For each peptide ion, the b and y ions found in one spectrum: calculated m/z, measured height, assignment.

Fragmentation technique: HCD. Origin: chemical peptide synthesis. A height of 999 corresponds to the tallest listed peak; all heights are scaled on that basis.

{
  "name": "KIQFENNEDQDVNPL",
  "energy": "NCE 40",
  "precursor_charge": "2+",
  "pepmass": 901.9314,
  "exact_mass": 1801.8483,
  "peaks": [[132.102, 19, "y1"], [229.155, 999, "y2"], [242.186, 27, "b2"], [343.198, 46, "y3"], [370.245, 95, "b3"], [442.266, 8, "y4"], [517.313, 32, "b4"], [646.356, 47, "b5"], [685.352, 8, "y6"], [760.399, 29, "b6"], [836.384, 7, "b14(2+)"], [874.442, 18, "b7"], [1003.484, 28, "b8"], [1118.511, 34, "b9"], [1361.597, 14, "b11"]]
}

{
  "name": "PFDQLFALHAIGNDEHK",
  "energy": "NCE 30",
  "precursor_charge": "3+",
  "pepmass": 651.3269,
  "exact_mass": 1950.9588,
  "peaks": [[147.113, 791, "y1"], [207.111, 220, "y3(2+)"], [245.128, 742, "b2"], [284.172, 376, "y2"], [360.155, 546, "b3"], [488.214, 268, "b4"], [510.746, 482, "y9(2+)"], [535.277, 475, "b9(2+)"], [567.289, 232, "y10(2+)"], [570.795, 500, "b10(2+)"], [601.298, 449, "b5"], [627.338, 165, "b11(2+)"], [676.341, 389, "y12(2+)"], [699.306, 427, "y6"], [732.883, 174, "y13(2+)"], [770.383, 202, "b14(2+)"], [796.913, 220, "y14(2+)"], [812.390, 561, "y7"], [819.404, 379, "b7"], [854.426, 999, "y15(2+)"], [883.427, 640, "y8"], [927.960, 884, "y16(2+)"], [1020.486, 368, "y9"]]
}

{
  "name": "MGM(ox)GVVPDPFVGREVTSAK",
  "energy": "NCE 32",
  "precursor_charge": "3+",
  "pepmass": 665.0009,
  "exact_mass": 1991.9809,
  "peaks": [[147.113, 149, "y1"], [189.069, 71, "b2"], [218.150, 44, "y2"], [305.182, 46, "y3"], [336.105, 106, "b3"], [393.126, 46, "b4"], [406.230, 40, "y4"], [492.194, 86, "b5"], [591.263, 43, "b6"], [595.830, 999, "y11(2+)"], [653.344, 67, "y12(2+)"], [680.331, 19, "b13(2+)"], [701.870, 904, "y13(2+)"], [751.404, 488, "y14(2+)"], [800.938, 61, "y15(2+)"], [829.449, 254, "y16(2+)"], [847.463, 61, "y8"], [931.477, 79, "y18(2+)"], [946.532, 28, "y9"], [1190.653, 90, "y11"], [1402.733, 65, "y13"]]
}

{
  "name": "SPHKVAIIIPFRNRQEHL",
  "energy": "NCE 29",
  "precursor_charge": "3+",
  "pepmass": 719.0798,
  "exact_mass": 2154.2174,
  "peaks": [[132.102, 30, "y1"], [185.092, 38, "b2"], [269.161, 32, "y2"], [322.151, 108, "b3"], [549.314, 34, "b5"], [711.902, 115, "y11(2+)"], [768.444, 111, "y12(2+)"], [803.962, 491, "y13(2+)"], [853.497, 999, "y14(2+)"], [917.544, 602, "y15(2+)"], [986.074, 200, "y16(2+)"]]
}

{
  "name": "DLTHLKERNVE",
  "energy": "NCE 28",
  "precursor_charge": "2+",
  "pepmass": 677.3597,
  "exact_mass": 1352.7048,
  "peaks": [[148.060, 75, "y1"], [229.118, 190, "b2"], [247.129, 21, "y2"], [330.166, 62, "b3"], [361.172, 13, "y3"], [444.251, 18, "y7(2+)"], [467.225, 436, "b4"], [497.277, 62, "b8(2+)"], [512.780, 999, "y8(2+)"], [517.273, 162, "y4"], [554.299, 422, "b9(2+)"], [563.304, 841, "y9(2+)"], [580.309, 382, "b5"], [603.833, 905, "b10(2+)"], [619.846, 568, "y10(2+)"], [646.315, 384, "y5"], [708.404, 67, "b6"], [774.410, 831, "y6"], [837.446, 41, "b7"], [887.495, 630, "y7"], [993.548, 29, "b8"], [1024.553, 200, "y8"], [1107.591, 20, "b9"], [1125.601, 86, "y9"]]
}

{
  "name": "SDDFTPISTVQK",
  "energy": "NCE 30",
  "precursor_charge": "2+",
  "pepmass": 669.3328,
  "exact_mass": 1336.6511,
  "peaks": [[147.113, 109, "y1"], [203.066, 128, "b2"], [275.171, 49, "y2"], [318.093, 410, "b3"], [374.240, 36, "y3"], [386.732, 64, "y7(2+)"], [437.256, 21, "y8(2+)"], [465.162, 56, "b4"], [475.287, 31, "y4"], [562.320, 138, "y5"], [566.209, 98, "b5"], [675.404, 42, "y6"], [772.456, 999, "y7"], [873.504, 298, "y8"], [1020.572, 51, "y9"], [1135.599, 65, "y10"]]
}

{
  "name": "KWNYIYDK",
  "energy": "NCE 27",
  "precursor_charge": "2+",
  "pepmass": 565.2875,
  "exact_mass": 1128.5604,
  "peaks": [[147.113, 280, "y1"], [262.140, 270, "y2"], [315.182, 66, "b2"], [425.203, 277, "y3"], [429.224, 32, "b3"], [501.240, 16, "y7(2+)"], [538.287, 118, "y4"], [592.288, 53, "b4"], [701.350, 143, "y5"], [705.372, 148, "b5"], [815.393, 527, "y6"], [868.435, 102, "b6"], [983.462, 272, "b7"], [1001.473, 999, "y7"]]
}

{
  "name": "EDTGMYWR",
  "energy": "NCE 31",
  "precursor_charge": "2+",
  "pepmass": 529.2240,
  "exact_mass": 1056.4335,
  "peaks": [[175.119, 216, "y1"], [245.077, 112, "b2"], [328.155, 15, "y4(2+)"], [361.198, 404, "y2"], [403.146, 7, "b4"], [407.189, 14, "y6(2+)"], [524.262, 999, "y3"], [655.302, 369, "y4"], [712.324, 631, "y5"], [813.371, 403, "y6"], [928.398, 88, "y7"]]
}

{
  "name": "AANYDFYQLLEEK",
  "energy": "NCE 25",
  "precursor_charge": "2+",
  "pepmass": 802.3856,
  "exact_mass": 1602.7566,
  "peaks": [[143.081, 199, "b2"], [147.113, 103, "y1"], [257.124, 524, "b3"], [276.155, 178, "y2"], [405.198, 335, "y3"], [420.188, 137, "b4"], [518.282, 280, "y4"], [535.215, 143, "b5"], [535.282, 12, "y8(2+)"], [631.366, 241, "y5"], [674.327, 52, "y10(2+)"], [682.283, 92, "b6"], [731.348, 115, "y11(2+)"], [759.425, 292, "y6"], [766.867, 21, "y12(2+)"], [845.346, 61, "b7"], [922.488, 592, "y7"], [973.405, 39, "b8"], [1069.556, 531, "y8"], [1086.489, 81, "b9"], [1184.583, 999, "y9"], [1199.573, 51, "b10"], [1328.616, 26, "b11"], [1347.647, 406, "y10"], [1457.658, 41, "b12"], [1461.690, 96, "y11"]]
}

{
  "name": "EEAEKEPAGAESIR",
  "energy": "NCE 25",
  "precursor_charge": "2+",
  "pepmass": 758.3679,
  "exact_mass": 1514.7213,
  "peaks": [[175.119, 32, "y1"], [259.092, 51, "b2"], [330.130, 44, "b3"], [375.235, 45, "y3"], [459.172, 134, "b4"], [504.278, 12, "y4"], [529.285, 102, "y10(2+)"], [587.267, 89, "b5"], [593.807, 61, "y11(2+)"], [629.325, 284, "y12(2+)"], [632.336, 43, "y6"], [693.847, 124, "y13(2+)"], [703.373, 12, "y7"], [716.310, 427, "b6"], [800.426, 999, "y8"], [884.400, 29, "b8"], [929.469, 392, "y9"], [1057.564, 139, "y10"], [1141.501, 19, "b11"], [1186.606, 31, "y11"], [1257.643, 11, "y12"], [1341.617, 9, "b13"]]
}